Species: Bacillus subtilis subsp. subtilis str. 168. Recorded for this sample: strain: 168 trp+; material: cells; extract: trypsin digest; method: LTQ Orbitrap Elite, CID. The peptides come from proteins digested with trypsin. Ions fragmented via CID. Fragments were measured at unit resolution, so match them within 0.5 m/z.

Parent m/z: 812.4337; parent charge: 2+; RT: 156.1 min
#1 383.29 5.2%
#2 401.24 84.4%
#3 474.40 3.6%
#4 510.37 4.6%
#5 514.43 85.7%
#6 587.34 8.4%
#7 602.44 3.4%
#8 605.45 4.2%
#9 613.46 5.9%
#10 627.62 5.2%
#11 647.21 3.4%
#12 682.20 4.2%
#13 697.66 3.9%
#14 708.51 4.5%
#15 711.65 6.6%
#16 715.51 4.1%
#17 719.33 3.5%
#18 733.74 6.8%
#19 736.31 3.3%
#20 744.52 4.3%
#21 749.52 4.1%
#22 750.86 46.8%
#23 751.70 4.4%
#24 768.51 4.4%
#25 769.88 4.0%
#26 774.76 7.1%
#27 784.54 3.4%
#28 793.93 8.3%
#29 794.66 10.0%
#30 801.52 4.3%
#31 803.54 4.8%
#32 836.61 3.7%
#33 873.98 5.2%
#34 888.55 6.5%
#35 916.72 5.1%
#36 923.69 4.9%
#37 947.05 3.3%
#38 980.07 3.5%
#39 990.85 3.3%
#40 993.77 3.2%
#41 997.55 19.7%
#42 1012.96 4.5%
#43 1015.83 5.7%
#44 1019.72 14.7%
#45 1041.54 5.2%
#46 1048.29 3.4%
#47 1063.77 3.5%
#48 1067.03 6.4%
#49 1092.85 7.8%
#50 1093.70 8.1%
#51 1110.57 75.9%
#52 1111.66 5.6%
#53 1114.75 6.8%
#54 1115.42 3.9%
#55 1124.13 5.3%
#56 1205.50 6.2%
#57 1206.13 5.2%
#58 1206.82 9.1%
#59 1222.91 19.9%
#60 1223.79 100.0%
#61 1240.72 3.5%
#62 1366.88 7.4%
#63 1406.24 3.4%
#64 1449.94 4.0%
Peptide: (cam)-SIFSIMNFLLPER [70%]
Observed mass: 1622.853 Da
Peaks accounted for:
y3+	401.24
y4+	514.43
y5+	627.62
y7+	888.55
y8+	1019.72
y11+	1366.88
b5+	605.45
b8+	997.55
b9+	1110.57
b10+	1223.79
b12+	1449.94
y3-H2O+	383.29
y9-H2O+	1114.75
b4-H2O+	474.40
b5-H2O+	587.34
b9-NH3+	1093.70
b10-NH3+	1206.82
a6+	708.51
precursor-H2O++	803.54
b9+ isotope	1111.66